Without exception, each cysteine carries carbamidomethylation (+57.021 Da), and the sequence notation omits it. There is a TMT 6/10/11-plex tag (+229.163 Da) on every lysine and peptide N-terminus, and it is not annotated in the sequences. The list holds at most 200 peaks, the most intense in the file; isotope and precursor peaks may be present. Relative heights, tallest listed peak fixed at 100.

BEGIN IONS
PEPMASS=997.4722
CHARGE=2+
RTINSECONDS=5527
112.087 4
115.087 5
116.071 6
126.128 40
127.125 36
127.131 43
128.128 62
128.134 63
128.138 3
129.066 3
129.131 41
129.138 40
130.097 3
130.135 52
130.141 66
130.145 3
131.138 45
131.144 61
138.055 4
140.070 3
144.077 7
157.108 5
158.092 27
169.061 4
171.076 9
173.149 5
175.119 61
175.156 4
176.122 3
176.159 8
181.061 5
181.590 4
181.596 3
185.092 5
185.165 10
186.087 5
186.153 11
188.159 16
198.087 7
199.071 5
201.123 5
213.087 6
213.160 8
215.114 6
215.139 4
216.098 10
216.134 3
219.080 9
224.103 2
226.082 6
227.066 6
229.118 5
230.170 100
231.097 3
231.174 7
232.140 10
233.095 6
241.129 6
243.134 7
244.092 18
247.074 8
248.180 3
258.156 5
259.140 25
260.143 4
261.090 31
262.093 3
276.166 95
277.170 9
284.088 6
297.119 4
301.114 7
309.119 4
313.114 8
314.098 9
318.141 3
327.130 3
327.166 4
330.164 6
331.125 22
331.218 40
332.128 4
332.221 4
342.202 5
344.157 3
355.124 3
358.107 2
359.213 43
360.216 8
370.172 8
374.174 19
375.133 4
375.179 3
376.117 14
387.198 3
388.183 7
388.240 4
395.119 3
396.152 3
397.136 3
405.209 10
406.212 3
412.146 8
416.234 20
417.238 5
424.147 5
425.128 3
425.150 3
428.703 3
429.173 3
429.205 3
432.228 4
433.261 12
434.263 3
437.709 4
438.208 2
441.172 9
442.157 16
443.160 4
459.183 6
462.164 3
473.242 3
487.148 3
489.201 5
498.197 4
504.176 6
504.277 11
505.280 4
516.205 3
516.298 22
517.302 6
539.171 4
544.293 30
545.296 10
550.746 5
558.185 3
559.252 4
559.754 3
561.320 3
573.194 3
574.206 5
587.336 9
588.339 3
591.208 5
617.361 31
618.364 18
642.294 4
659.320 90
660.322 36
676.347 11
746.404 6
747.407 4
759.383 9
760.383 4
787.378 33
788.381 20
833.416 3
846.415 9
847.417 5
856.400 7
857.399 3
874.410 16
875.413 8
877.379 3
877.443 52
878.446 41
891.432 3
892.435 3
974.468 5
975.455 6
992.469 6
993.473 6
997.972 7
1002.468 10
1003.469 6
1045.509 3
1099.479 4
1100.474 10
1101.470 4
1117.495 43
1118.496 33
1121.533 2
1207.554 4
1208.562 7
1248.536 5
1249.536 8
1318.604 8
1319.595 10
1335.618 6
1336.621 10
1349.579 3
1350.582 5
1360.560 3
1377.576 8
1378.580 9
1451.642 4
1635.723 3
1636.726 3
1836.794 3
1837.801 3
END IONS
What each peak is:
- y1, 175.12
- y2, 276.17
- y3, 405.21
- y4, 504.28
- y5, 617.36
- y6, 746.40
- y7, 877.44
- y8, 992.47
- y10, 1207.55
- y11, 1335.62
- y14, 1635.72
- b1, 359.21
- b2, 416.23
- b3, 544.29
- b4, 659.32
- b5, 787.38
- b6, 874.41
- b7, 1002.47
- b8, 1117.50
- b9, 1248.54
- b10, 1377.58
- y1-H2O, 157.11
- y1-NH3, 158.09
- y2-H2O, 258.16
- y2-NH3, 259.14
- y3-H2O, 387.20
- y3-NH3, 388.18
- y8-H2O, 974.47
- y11-NH3, 1318.60
- b4-NH3, 642.29
- b6-H2O, 856.40
- b8-H2O, 1099.48
- b8-NH3, 1100.47
- b10-NH3, 1360.56
- a1, 331.22
- a2, 388.24
- a3, 516.30
- a5, 759.38
- a6, 846.42
- a10, 1349.58
- int(LV-CO), 185.17
- int(GQ), 186.09
- int(QS-H2O), 198.09
- int(VE-CO), 201.12
- int(ET-H2O), 213.09
- int(LV), 213.16
- int(EL-CO), 215.14
- int(QS), 216.10
- int(DM-CO), 219.08
- int(VE), 229.12
- int(ET), 231.10
- int(ME-CO), 233.10
- int(EL), 243.13
- int(QD), 244.09
- int(DM), 247.07
- int(ME), 261.09
- int(GQD), 301.11
- int(DQS-H2O), 313.11
- int(VET), 330.16
- int(DQS), 331.13
- int(ELV), 342.20
- int(QSQ), 344.16
- int(DME-H2O), 358.11
- int(MEL), 374.17
- int(QDM), 375.13
- int(DME), 376.12
- int(GQDQ), 429.17
- int(QDQS), 459.18
- int(SQDM), 462.16
- int(MELV), 473.24
- int(DMEL), 489.20
- int(QDME), 504.18
- immonium R-NH3, 112.09
- cleaved tag, 230.17
- reporter, 126.13
- reporter, 127.13
- reporter, 127.13
- reporter, 128.13
- reporter, 128.13
- reporter, 128.14
- reporter, 129.13
- reporter, 129.14
- reporter, 130.14
- reporter, 130.14
- reporter, 130.15
- reporter, 131.14
- reporter, 131.14
- y1 M+1, 176.12
- cleaved tag M+1, 231.17
- y2-NH3 M+1, 260.14
- int(ME) M+1, 262.09
- y2 M+1, 277.17
- int(DQS) M+1, 332.13
- a1 M+1, 332.22
- b1 M+1, 360.22
- int(MEL) M+1, 375.18
- y3 M+1, 406.21
- b2 M+1, 417.24
- y4 M+1, 505.28
- a3 M+1, 517.30
- b3 M+1, 545.30
- y5 M+1, 618.36
- b4 M+1, 660.32
- y6 M+1, 747.41
- a5 M+1, 760.38
- b5 M+1, 788.38
- a6 M+1, 847.42
- b6-H2O M+1, 857.40
- b6 M+1, 875.41
- y7 M+1, 878.45
- y8 M+1, 993.47
- b7 M+1, 1003.47
- b8-NH3 M+1, 1101.47
- b8 M+1, 1118.50
- a10 M+1, 1350.58
- b10 M+1, 1378.58
- y14 M+1, 1636.73
Top candidate: EGQDQSQDMELVETR (prob. 99%)
Calculated mass: 1992.9261 Da
Explained intensity: 82%
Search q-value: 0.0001
Source protein: MHC class I antigen (SLA-2, A0A7R8RIF5)
Position in protein: 248-262
Protein's organism: Sus scrofa
Neutral mass: 1992.930 Da
Residues whose order the peaks leave open: none

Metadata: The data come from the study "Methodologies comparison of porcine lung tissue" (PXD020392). Material from Sus scrofa domesticus was analysed. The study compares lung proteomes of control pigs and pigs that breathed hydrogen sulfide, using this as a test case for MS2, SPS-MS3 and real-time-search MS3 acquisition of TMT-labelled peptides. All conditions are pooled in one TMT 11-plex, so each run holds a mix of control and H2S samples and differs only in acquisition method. Recorded for this sample: material: lung tissue; tmt mix: control and hydrogen sulfide inhalation lung samples; fraction: fraction 4. Peptides were generated by digestion with trypsin. Mass spectrometer Orbitrap Fusion Lumos, fragmentation HCD.